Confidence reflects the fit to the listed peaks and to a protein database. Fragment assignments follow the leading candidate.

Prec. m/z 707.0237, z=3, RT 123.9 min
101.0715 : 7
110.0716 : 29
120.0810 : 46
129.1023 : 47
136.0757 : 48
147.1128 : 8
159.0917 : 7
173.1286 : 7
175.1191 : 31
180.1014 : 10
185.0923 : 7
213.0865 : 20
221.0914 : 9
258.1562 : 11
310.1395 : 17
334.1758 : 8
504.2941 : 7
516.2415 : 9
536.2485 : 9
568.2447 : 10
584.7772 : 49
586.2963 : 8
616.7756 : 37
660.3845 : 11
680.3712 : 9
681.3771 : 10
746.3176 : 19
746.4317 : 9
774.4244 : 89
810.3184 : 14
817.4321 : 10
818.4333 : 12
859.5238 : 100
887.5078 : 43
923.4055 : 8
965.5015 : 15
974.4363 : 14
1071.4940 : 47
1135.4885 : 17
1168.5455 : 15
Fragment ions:
175.1191	y1+
810.3184	y6+
923.4055	y7+
1135.4885	y9+
568.2447	y9++
616.7756	y10++
504.2941	b4+
660.3845	b6+
774.4244	b7+
887.5078	b8+
258.1562	y2-CH4SO+
516.2415	y4-CH4SO+
974.4363	y8-CH4SO+
1071.4940	y9-CH4SO+
536.2485	y9-CH4SO++
1168.5455	y10-CH4SO+
584.7772	y10-CH4SO++
746.4317	a7+
310.1395	internal PPD
120.0810	imm. F
Top candidate: SRLFVGNLPPDITEEEM[+15.9949]R
Match probability: 90%
Alternatives: none close
Molecular formula: C91H147N25O31S
Calculated monoisotopic mass: 2118.0416 Da
Mass error: +3.6 ppm
Bond coverage: 8 of 17
Protein: Non-POU domain-containing octamer-binding protein (NONO, Q15233)
Protein positions: 74-91
Species: Homo sapiens
Stretches of unproven order: S1-F4, V5-G6, P10-D11, T13-M17

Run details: Biological source: Homo sapiens. Conditions of this sample: material: primary fibroblasts; treatment: untreated control; extract: nuclear protein fraction; method: LC-MS/MS Q Exactive, data-dependent, label-free. Digested with trypsin. Which fragmentation method? HCD.